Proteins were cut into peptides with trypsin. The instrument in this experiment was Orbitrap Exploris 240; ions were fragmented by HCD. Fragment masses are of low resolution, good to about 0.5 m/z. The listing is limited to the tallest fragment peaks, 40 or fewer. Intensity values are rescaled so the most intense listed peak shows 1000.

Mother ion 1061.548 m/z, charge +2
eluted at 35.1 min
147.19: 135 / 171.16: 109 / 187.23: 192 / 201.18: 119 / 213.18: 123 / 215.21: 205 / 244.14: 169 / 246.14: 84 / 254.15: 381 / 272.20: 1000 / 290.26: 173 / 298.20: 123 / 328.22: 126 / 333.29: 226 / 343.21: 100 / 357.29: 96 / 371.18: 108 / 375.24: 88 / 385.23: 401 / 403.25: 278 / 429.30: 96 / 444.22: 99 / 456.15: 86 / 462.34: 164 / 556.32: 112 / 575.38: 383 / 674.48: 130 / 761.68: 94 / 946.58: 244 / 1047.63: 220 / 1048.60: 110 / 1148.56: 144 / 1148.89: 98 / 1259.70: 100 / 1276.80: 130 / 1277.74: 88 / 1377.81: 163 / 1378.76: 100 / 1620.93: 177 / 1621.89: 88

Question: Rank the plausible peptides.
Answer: STTIVDQTQTTGQSVLESVK
Assignment confidence: firm

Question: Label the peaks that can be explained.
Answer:
m/z 147.19: y1
m/z 171.16: b2-H2O
m/z 246.14: y2
m/z 272.20: b3-H2O
m/z 290.26: b3
m/z 333.29: y3
m/z 375.24: a4
m/z 385.23: b4-H2O
m/z 403.25: b4
m/z 444.22: y4-H2O
m/z 462.34: y4
m/z 575.38: y5
m/z 674.48: y6
m/z 761.68: y7
m/z 946.58: y9
m/z 1047.63: y10
m/z 1048.60: y10 13C
m/z 1148.56: y11 or a11
m/z 1259.70: y12-NH3
m/z 1276.80: y12
m/z 1277.74: y12 13C
m/z 1377.81: y13
m/z 1378.76: y13 13C
m/z 1620.93: y15
m/z 1621.89: y15 13C

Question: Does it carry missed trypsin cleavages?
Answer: None were missed.

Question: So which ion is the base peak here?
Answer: Ion b3-H2O is the peak at m/z 272.20: the first 3 residues (STT), charge 1+ after loss of water.

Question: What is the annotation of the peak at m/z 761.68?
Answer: The peak at m/z 761.68 is y7: the last 7 residues (SVLESVK), charge 1+.